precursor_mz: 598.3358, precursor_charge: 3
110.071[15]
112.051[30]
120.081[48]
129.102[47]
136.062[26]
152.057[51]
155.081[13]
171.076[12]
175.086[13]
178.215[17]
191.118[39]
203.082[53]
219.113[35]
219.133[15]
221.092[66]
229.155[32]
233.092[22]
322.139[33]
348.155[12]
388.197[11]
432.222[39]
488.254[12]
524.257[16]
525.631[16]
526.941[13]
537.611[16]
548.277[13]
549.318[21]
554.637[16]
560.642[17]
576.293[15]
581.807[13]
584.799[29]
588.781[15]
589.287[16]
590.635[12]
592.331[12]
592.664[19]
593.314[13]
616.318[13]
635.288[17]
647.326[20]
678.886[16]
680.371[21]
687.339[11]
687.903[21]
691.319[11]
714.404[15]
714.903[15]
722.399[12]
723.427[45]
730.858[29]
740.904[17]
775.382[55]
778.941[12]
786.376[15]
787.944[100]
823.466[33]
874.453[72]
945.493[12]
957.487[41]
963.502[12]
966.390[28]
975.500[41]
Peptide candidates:
#1 FAEAVQKSRKVDSKSL | 90%
Mods: none
Intensity explained: 27%
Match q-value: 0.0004
Source protein: Carbamoyl-phosphate synthase [ammonia], mitochondrial (CPS1, P31327)
Location: 1473-1488
Species: Homo sapiens
Order taken from the database: V5-D12, S13-K14, S15-L16
Peaks accounted for:
110.071[15] "n/a"
112.051[30] "n/a"
120.081[48] "F immonium"
129.102[47] "n/a"
136.062[26] "n/a"
152.057[51] "n/a"
155.081[13] "n/a"
171.076[12] "n/a"
175.086[13] "n/a"
178.215[17] "n/a"
191.118[39] "a2"
203.082[53] "n/a"
219.113[35] "b2"
219.133[15] "y2"
221.092[66] "n/a"
229.155[32] "n/a"
233.092[22] "n/a"
322.139[33] "n/a"
348.155[12] "b3"
388.197[11] "n/a"
432.222[39] "n/a"
488.254[12] "n/a"
524.257[16] "n/a"
525.631[16] "y14+++"
526.941[13] "n/a"
537.611[16] "n/a"
548.277[13] "n/a"
549.318[21] "n/a"
554.637[16] "n/a"
560.642[17] "n/a"
576.293[15] "n/a"
581.807[13] "n/a"
584.799[29] "n/a"
588.781[15] "n/a"
589.287[16] "n/a"
590.635[12] "n/a"
592.331[12] "precursor-H2O+++"
592.664[19] "precursor-NH3+++"
593.314[13] "n/a"
616.318[13] "n/a"
635.288[17] "n/a"
647.326[20] "n/a"
678.886[16] "n/a"
680.371[21] "b12++"
687.339[11] "n/a"
687.903[21] "y12++"
691.319[11] "n/a"
714.404[15] "n/a"
714.903[15] "y13-NH3++"
722.399[12] "n/a"
723.427[45] "y13++"
730.858[29] "n/a"
740.904[17] "n/a"
775.382[55] "n/a"
778.941[12] "n/a"
786.376[15] "n/a"
787.944[100] "b14++"
823.466[33] "y15++"
874.453[72] "n/a"
945.493[12] "n/a"
957.487[41] "n/a"
963.502[12] "n/a"
966.390[28] "n/a"
975.500[41] "n/a"

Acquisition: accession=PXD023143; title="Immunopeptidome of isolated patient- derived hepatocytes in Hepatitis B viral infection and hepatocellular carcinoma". Origin (species): Homo sapiens. Sample conditions: extract: HLA-I bound peptides (immunoprecipitation). The workflow contained no protease digestion step. Spectra from Orbitrap Fusion Lumos, fragmentation method HCD.